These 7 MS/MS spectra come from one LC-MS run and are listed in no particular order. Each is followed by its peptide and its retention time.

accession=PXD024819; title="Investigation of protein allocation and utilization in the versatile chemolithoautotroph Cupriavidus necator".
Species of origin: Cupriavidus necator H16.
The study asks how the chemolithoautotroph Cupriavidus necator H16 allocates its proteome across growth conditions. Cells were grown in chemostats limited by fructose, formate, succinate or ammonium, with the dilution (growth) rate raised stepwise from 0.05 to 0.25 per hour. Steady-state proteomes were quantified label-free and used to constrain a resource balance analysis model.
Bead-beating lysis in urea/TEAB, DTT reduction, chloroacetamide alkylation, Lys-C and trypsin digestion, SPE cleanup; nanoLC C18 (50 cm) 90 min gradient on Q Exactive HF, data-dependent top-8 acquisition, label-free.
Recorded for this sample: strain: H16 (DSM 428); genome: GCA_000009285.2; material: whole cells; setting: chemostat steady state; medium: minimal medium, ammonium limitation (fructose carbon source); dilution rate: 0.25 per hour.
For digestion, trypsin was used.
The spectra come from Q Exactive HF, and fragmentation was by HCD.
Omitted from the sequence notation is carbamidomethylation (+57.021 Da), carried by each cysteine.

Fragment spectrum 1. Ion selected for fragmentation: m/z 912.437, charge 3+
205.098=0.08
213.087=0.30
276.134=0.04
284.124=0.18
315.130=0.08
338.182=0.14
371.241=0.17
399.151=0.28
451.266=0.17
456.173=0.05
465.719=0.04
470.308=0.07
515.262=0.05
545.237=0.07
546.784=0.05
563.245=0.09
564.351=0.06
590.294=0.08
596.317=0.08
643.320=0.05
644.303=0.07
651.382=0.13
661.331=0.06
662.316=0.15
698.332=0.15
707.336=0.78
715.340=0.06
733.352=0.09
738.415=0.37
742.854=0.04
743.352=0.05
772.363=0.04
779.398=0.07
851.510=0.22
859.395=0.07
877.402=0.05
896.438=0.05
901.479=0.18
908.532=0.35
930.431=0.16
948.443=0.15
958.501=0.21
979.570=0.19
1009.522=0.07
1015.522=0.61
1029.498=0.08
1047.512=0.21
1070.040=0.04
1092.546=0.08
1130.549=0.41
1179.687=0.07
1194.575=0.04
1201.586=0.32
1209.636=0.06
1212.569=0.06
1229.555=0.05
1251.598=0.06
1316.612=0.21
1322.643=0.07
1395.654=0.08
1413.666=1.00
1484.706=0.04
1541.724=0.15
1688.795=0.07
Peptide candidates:
* AGADTFVAGSAVFGAPDADGGYSSILYR | 0.99
Assignments: 205.098 -> int(FG), 213.087 -> int(PD), 276.134 -> int(FGA), 284.124 -> int(APD), 315.130 -> b4, 338.182 -> y2, 399.151 -> int(PDAD), 451.266 -> y3, 456.173 -> int(PDADG), 545.237 -> b6-H2O, 563.245 -> b6, 564.351 -> y4, 644.303 -> b7-H2O, 651.382 -> y5, 662.316 -> b7, 698.332 -> y13-H2O++, 707.336 -> y13++, 715.340 -> b8-H2O, 733.352 -> b8, 738.415 -> y6, 742.854 -> y14++, 743.352 -> y14++ isotope, 772.363 -> b9-H2O, 859.395 -> b10-H2O, 877.402 -> b10, 901.479 -> y7, 930.431 -> b11-H2O, 948.443 -> b11, 958.501 -> y8, 1015.522 -> y9, 1029.498 -> b12-H2O, 1047.512 -> b12, 1130.549 -> y10, 1194.575 -> b13, 1201.586 -> y11, 1251.598 -> b14, 1316.612 -> y12, 1322.643 -> b15, 1395.654 -> y13-H2O, 1413.666 -> y13, 1484.706 -> y14, 1541.724 -> y15, 1688.795 -> y16
Likely also present: VPAPESTDVLTVSNFSLAGPGGAVVPVR/3 at m/z 912.82, with 371.241 -> y3, 470.308 -> y4, 851.510 -> y9, 896.438 -> b9, 908.532 -> y10, 979.570 -> y11, 1009.522 -> b10, 1179.687 -> y13, 1209.636 -> b12
Recorded at 59.9 min

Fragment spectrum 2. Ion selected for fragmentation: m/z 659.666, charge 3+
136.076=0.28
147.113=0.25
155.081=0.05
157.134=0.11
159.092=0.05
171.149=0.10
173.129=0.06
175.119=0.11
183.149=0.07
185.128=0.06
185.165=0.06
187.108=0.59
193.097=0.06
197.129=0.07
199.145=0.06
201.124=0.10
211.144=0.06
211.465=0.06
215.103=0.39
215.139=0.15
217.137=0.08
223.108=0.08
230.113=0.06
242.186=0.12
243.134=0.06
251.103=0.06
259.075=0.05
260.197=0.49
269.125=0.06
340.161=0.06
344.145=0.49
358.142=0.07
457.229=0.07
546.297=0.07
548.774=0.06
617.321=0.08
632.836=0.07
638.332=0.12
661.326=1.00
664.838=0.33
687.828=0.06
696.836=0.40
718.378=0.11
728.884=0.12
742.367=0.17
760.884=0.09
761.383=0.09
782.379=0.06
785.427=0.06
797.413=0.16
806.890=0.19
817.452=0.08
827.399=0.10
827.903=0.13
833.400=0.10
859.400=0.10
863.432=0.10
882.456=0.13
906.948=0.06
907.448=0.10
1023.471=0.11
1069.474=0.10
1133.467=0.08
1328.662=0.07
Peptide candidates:
* DVELKPGGYHVM[+15.9949]LM[+15.9949]DLK | 0.99
Assignments: 136.076 -> imm. Y, 147.113 -> y1, 187.108 -> a2, 215.103 -> b2, 242.186 -> y2-H2O, 260.197 -> y2, 344.145 -> b3, 457.229 -> b4, 548.774 -> b10++, 638.332 -> precursor-CH4SO+++, 664.838 -> y12-CH4SO++, 687.828 -> y12-H2O++, 696.836 -> y12++, 718.378 -> y6-CH4SO, 728.884 -> y13-CH4SO++, 760.884 -> y13++, 761.383 -> y13++ isotope, 782.379 -> y6, 817.452 -> y7-CH4SO, 859.400 -> b15++, 863.432 -> y7-H2O, 1328.662 -> y12-CH4SO
Recorded at 38.0 min

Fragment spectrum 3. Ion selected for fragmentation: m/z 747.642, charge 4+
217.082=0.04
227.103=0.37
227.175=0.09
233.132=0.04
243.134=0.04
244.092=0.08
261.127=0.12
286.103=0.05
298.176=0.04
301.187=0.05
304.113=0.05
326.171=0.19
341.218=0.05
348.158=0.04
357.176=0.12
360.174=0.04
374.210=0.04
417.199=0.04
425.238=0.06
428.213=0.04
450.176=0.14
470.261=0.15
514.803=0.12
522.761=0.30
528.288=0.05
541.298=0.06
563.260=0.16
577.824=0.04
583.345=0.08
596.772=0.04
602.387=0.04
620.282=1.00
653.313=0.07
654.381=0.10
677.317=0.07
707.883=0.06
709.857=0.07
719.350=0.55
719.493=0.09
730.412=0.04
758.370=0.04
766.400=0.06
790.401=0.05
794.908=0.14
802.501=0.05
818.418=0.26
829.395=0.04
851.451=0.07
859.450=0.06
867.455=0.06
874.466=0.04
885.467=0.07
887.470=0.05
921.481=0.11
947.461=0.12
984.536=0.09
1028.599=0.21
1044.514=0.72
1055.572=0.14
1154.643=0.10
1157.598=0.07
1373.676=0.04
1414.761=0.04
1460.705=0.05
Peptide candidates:
* LINELASSGVAVLM[+15.9949]ISSELPEVVGLCDR | 0.99
Assignments: 217.082 -> int(SE), 227.103 -> int(PE), 227.175 -> b2, 233.132 -> int(LM[+15.9949]-CO), 243.134 -> int(EL), 244.092 -> int(NE), 261.127 -> int(LM[+15.9949]), 286.103 -> int(SSE-H2O), 304.113 -> int(SSE), 326.171 -> int(PEV), 341.218 -> b3, 348.158 -> int(M[+15.9949]IS), 357.176 -> int(INE), 374.210 -> int(LM[+15.9949]I), 417.199 -> int(ISSE), 425.238 -> int(PEVV), 428.213 -> int(NELA), 450.176 -> y3, 470.261 -> b4, 522.761 -> y9++, 563.260 -> y4, 583.345 -> b5, 620.282 -> y5, 654.381 -> b6, 719.350 -> y6, 818.418 -> y7, 867.455 -> b9-H2O, 885.467 -> b9, 947.461 -> y8, 984.536 -> b10, 1044.514 -> y9, 1055.572 -> b11, 1154.643 -> b12, 1157.598 -> y10, 1373.676 -> y12, 1414.761 -> b14, 1460.705 -> y13
Recorded at 76.7 min

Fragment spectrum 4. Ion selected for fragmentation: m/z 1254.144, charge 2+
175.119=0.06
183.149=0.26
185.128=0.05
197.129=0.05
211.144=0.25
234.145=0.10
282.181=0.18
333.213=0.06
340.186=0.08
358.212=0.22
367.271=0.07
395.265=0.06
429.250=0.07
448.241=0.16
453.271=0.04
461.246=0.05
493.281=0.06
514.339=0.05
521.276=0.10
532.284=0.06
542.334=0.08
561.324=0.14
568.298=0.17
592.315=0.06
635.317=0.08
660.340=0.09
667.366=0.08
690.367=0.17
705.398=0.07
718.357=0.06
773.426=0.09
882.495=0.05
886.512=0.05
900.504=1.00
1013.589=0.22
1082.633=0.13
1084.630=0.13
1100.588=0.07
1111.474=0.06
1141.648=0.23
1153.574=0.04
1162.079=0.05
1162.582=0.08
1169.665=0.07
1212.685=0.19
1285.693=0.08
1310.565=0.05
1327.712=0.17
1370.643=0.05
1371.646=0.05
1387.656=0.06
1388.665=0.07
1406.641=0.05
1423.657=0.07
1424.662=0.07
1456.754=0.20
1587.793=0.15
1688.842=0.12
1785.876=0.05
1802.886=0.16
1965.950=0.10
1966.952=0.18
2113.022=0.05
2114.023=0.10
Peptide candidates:
* IAPIFYNTMEDAGALPIELDVSK | 0.99
Assignments: 183.149 -> int(PI-CO), 185.128 -> b2, 211.144 -> int(PI), 234.145 -> y2, 282.181 -> b3, 333.213 -> y3, 340.186 -> int(PIE), 358.212 -> int(PIF), 367.271 -> a4, 395.265 -> b4, 429.250 -> int(APIF), 448.241 -> y4, 453.271 -> int(LPIE), 514.339 -> a5, 521.276 -> int(PIFY), 542.334 -> b5, 561.324 -> y5, 568.298 -> int(PIELD), 635.317 -> int(PIFYN), 667.366 -> int(PIELDV), 690.367 -> y6, 705.398 -> b6, 882.495 -> y8-H2O, 900.504 -> y8, 1013.589 -> y9, 1084.630 -> y10, 1141.648 -> y11, 1153.574 -> y21-NH3++, 1162.079 -> y21++, 1162.582 -> y21++ isotope, 1212.685 -> y12, 1327.712 -> y13, 1406.641 -> b13-NH3, 1423.657 -> b13, 1424.662 -> b13 isotope, 1456.754 -> y14, 1587.793 -> y15, 1688.842 -> y16, 1802.886 -> y17, 1965.950 -> y18, 1966.952 -> y18 isotope, 2113.022 -> y19, 2114.023 -> y19 isotope
Recorded at 67.3 min

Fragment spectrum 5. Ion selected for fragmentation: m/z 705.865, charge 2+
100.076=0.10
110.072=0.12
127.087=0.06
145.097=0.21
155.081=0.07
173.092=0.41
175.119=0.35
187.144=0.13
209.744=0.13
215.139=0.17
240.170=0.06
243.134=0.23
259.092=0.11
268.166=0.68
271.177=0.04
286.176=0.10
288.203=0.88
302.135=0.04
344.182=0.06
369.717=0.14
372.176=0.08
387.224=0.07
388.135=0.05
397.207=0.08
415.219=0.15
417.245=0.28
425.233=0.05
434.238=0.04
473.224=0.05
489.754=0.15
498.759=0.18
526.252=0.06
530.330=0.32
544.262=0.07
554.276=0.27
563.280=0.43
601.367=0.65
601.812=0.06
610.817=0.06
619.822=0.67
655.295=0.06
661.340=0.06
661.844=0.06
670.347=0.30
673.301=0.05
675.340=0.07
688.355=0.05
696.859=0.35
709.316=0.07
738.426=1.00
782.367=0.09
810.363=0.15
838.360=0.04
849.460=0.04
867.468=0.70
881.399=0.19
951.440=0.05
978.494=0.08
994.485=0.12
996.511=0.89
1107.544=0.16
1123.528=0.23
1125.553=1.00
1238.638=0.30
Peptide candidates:
* ATIEEEHALELR | 0.99
Assignments: 110.072 -> imm. H, 145.097 -> a2, 155.081 -> b2-H2O, 173.092 -> b2, 175.119 -> y1, 187.144 -> int(TI-CO), 215.139 -> int(TI), 243.134 -> int(IE), 259.092 -> int(EE), 268.166 -> b3-H2O, 271.177 -> y2-NH3, 286.176 -> b3, 288.203 -> y2, 344.182 -> int(TIE), 369.717 -> y6++, 372.176 -> int(IEE), 387.224 -> a4, 388.135 -> int(EEE), 397.207 -> b4-H2O, 415.219 -> b4, 417.245 -> y3, 425.233 -> y7-H2O++, 434.238 -> y7++, 473.224 -> int(TIEE), 489.754 -> y8-H2O++, 498.759 -> y8++, 526.252 -> b5-H2O, 530.330 -> y4, 544.262 -> b5, 554.276 -> y9-H2O++, 563.280 -> y9++, 601.367 -> y5, 610.817 -> y10-H2O++, 619.822 -> y10++, 655.295 -> b6-H2O, 661.340 -> y11-H2O++, 661.844 -> y11-H2O++ isotope, 670.347 -> y11++, 673.301 -> b6, 696.859 -> precursor-H2O++, 738.426 -> y6, 782.367 -> a7, 810.363 -> b7, 849.460 -> y7-H2O, 867.468 -> y7, 881.399 -> b8, 978.494 -> y8-H2O, 994.485 -> b9, 996.511 -> y8, 1107.544 -> y9-H2O, 1123.528 -> b10, 1125.553 -> y9, 1238.638 -> y10
Recorded at 30.8 min

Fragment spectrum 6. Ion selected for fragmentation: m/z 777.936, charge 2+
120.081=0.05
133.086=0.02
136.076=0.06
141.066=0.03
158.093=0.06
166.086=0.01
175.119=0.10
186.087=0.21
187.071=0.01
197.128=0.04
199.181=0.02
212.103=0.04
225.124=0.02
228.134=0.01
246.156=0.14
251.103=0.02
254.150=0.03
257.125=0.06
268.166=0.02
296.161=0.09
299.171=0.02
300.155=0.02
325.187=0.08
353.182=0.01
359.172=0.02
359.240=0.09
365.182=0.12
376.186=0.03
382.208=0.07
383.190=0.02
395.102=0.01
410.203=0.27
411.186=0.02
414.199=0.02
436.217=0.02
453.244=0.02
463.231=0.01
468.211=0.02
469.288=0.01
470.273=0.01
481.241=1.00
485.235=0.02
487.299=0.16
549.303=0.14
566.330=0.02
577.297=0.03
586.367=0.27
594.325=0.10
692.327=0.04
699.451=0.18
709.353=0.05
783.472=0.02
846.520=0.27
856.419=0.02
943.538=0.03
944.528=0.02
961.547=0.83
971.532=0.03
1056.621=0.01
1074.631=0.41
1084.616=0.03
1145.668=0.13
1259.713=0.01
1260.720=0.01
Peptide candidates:
* [-17.0265]-QIANAIDFIVQIAR | 0.99
Assignments: 120.081 -> imm. F, 158.093 -> y1-NH3, 175.119 -> y1, 186.087 -> int(AN), 197.128 -> a2, 225.124 -> b2, 228.134 -> int(VQ), 246.156 -> y2, 257.125 -> int(ANA), 268.166 -> a3, 296.161 -> b3, 299.171 -> int(IAN), 300.155 -> int(AID), 359.240 -> y3, 376.186 -> int(IDF), 382.208 -> a4, 410.203 -> b4, 414.199 -> int(NAID), 453.244 -> a5, 463.231 -> b5-H2O, 469.288 -> y4-H2O, 470.273 -> y4-NH3, 481.241 -> b5, 487.299 -> y4, 566.330 -> a6, 577.297 -> b6-NH3, 586.367 -> y5, 594.325 -> b6, 692.327 -> b7-NH3, 699.451 -> y6, 709.353 -> b7, 846.520 -> y7, 856.419 -> b8, 943.538 -> y8-H2O, 944.528 -> y8-NH3, 961.547 -> y8, 1056.621 -> y9-H2O, 1074.631 -> y9, 1145.668 -> y10, 1259.713 -> y11, 1260.720 -> y11 isotope
Recorded at 90.0 min

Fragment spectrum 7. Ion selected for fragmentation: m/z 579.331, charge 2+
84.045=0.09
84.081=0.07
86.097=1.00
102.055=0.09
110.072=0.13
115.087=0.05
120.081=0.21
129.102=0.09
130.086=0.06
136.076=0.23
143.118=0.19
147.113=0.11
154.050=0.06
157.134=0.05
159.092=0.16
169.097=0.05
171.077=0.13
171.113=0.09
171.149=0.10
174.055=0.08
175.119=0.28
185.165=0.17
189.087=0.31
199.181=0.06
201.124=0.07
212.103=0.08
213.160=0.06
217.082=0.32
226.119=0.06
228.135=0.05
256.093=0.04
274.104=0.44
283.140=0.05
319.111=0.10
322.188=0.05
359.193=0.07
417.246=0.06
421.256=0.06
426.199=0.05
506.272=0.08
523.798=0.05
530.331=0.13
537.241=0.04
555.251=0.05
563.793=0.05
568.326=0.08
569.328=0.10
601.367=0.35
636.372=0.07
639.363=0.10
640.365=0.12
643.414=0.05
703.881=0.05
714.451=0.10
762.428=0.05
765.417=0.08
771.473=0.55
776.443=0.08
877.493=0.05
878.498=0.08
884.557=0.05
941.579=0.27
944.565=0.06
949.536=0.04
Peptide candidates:
* SEGLGIALLER | 0.99
Assignments: 84.045 -> imm. E-H2O, 86.097 -> imm. L/I, 102.055 -> imm. E, 143.118 -> int(GL-CO), 171.113 -> int(GL), 175.119 -> y1, 189.087 -> a2, 217.082 -> b2, 228.135 -> int(GLG), 256.093 -> b3-H2O, 274.104 -> b3, 417.246 -> y3, 426.199 -> b5-H2O, 530.331 -> y4, 601.367 -> y5, 714.451 -> y6, 771.473 -> y7, 884.557 -> y8, 941.579 -> y9
Recorded at 50.2 min